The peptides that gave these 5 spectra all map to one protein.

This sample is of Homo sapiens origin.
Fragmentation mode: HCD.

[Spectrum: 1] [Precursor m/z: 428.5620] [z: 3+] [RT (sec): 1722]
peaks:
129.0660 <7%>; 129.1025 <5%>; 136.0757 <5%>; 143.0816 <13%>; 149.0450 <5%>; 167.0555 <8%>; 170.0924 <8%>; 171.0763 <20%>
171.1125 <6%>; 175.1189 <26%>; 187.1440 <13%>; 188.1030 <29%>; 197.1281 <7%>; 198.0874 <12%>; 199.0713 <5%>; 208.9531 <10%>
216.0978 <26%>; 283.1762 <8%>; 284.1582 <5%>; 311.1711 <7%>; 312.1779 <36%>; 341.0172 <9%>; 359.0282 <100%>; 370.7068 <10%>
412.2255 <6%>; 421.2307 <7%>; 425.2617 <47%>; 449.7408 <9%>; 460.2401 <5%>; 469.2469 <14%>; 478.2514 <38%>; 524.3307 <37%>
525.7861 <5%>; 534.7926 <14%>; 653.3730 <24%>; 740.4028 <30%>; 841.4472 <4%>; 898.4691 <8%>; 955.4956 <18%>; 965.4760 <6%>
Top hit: NTLGGTSEVIHR
Reliability: 99%
Lower-ranked matches: none
Fragment matches: y3 = 425.26; y9^2 = 478.25; y4 = 524.33; y2 = 312.18; y6 = 740.40; a2 = 188.10; b2 = 216.10; y1 = 175.12; y5 = 653.37; y9 = 955.50; y10^2 = 534.79; y9-18^2 = 469.25; b2-18 = 198.09; y6^2 = 370.71; y8^2 = 449.74; y8 = 898.47; b3-18 = 311.17; y7^2 = 421.23; y7-18^2 = 412.23; LG internal = 171.11; b2-17 = 199.07; y10-18^2 = 525.79; y7 = 841.45

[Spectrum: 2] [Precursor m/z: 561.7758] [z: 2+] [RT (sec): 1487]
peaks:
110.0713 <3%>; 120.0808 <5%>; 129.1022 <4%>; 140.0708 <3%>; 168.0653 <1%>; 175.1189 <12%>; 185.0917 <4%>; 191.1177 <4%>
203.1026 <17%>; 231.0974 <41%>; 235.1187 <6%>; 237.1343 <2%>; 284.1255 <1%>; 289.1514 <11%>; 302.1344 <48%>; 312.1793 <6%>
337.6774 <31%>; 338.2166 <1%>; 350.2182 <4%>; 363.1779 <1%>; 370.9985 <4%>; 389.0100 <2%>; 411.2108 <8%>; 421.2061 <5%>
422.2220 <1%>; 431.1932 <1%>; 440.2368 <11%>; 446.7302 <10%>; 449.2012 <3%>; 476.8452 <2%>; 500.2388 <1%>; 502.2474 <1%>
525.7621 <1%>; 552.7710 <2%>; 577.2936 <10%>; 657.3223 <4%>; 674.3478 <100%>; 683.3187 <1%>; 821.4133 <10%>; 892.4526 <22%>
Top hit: TEAFPHQHR
Reliability: 99%
Lower-ranked matches: none
Fragment matches: y5 = 674.35; b3 = 302.13; b2 = 231.10; y5^2 = 337.68; y7 = 892.45; a2 = 203.10; y1 = 175.12; y4^2 = 289.15; y3 = 440.24; y6 = 821.41; y4 = 577.29; y7^2 = 446.73; y6^2 = 411.21; PH internal = 235.12; y2 = 312.18; a4 = 421.21; Imm-F = 120.08; y5-17 = 657.32; b4 = 449.20; Imm-H = 110.07; parent-18^2 = 552.77; PHQH internal = 500.24; b3-18 = 284.13; PHQ internal = 363.18; b6 = 683.32; y8-18^2 = 502.25; b4-18 = 431.19

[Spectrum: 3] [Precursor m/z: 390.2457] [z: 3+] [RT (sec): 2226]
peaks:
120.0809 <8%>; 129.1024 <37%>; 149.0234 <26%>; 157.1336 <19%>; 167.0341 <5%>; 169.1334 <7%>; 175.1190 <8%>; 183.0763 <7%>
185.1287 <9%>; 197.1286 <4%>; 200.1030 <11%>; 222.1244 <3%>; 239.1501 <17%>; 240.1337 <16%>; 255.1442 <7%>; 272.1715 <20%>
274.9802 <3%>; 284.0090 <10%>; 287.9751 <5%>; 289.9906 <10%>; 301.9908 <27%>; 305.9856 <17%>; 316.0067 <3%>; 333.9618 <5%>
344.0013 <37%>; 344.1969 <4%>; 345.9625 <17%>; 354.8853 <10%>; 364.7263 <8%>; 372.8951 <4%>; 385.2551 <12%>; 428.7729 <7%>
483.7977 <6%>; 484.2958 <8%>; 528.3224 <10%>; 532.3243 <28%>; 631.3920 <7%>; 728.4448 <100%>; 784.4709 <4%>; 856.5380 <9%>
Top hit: LAQKPVFLPR
Reliability: 99%
Lower-ranked matches: none
Fragment matches: y6 = 728.44; y4 = 532.32; y2 = 272.17; a2 = 157.13; y3 = 385.26; AQ internal = 200.10; y9^2 = 528.32; b2 = 185.13; y7 = 856.54; Imm-F = 120.08; y1 = 175.12; y6^2 = 364.73; y5 = 631.39; y7^2 = 428.77; y2-17 = 255.14; PV-28 internal = 169.13; PVF internal = 344.20; PV internal = 197.13; b7 = 784.47

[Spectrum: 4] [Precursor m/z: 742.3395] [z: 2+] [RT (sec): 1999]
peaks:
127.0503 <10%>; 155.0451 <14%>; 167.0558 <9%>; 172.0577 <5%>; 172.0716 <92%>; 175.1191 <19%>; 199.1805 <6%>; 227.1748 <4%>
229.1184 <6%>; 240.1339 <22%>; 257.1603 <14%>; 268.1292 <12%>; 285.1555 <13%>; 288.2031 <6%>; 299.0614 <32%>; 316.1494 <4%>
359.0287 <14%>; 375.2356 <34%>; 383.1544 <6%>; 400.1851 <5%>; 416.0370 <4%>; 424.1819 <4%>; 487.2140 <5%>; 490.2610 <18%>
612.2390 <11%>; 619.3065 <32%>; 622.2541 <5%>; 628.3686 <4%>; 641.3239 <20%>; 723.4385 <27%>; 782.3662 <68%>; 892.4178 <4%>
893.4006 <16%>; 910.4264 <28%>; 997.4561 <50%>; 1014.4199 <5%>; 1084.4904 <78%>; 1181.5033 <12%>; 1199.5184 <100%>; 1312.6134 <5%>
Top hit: GNIDSSQYEDSLR
Reliability: 99%
Lower-ranked matches: none
Fragment matches: y10 = 1199.52; b2 = 172.07; y9 = 1084.49; y6 = 782.37; y8 = 997.46; y3 = 375.24; y5 = 619.31; y7 = 910.43; y1 = 175.12; y4 = 490.26; y7-17 = 893.40; a3 = 257.16; b2-17 = 155.05; b3 = 285.16; y10-18 = 1181.50; b3-17 = 268.13; ID internal = 229.12; b4-17 = 383.15; y2 = 288.20; b4 = 400.19; b5 = 487.21; y11 = 1312.61; y7-18 = 892.42; IDS internal = 316.15

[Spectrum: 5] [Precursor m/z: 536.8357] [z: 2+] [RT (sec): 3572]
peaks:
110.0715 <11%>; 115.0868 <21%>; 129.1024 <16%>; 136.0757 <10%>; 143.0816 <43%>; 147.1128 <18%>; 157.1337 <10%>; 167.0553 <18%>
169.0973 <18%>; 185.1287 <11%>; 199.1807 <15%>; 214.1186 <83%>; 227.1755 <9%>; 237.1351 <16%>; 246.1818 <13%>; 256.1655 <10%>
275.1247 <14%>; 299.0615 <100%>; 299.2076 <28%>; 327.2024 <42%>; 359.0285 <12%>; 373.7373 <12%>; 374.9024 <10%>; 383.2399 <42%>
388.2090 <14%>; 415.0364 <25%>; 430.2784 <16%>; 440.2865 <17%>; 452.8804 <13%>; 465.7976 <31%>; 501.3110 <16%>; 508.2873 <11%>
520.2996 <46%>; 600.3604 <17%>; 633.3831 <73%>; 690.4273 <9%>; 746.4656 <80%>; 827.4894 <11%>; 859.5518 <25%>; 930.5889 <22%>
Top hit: AAALIIHHVK
Reliability: 99%
Lower-ranked matches: none
Fragment matches: b3 = 214.12; y6 = 746.47; y5 = 633.38; y4 = 520.30; b2 = 143.08; b4 = 327.20; y3 = 383.24; y8^2 = 465.80; a4 = 299.21; y7 = 859.55; y8 = 930.59; a2 = 115.09; y1 = 147.11; b5 = 440.29; HV internal = 237.14; y9^2 = 501.31; y1-18 = 129.10; y7^2 = 430.28; LI-28 internal = 199.18; HH internal = 275.12; IHH internal = 388.21; y2 = 246.18; y6^2 = 373.74; Imm-H = 110.07; AL internal = 185.13; b8 = 827.49; AL-28 internal = 157.13; AAL internal = 256.17; b7 = 690.43; LI internal = 227.18

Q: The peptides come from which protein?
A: Paired amphipathic helix protein Sin3a (SIN3A, Q96ST3).

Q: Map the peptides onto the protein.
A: TEAFPHQHR (24-32), NTLGGTSEVIHR (655-666), AAALIIHHVK (790-799), GNIDSSQYEDSLR (972-984), LAQKPVFLPR (1119-1128).

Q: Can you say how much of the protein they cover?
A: 4% (54 of 1273 residues).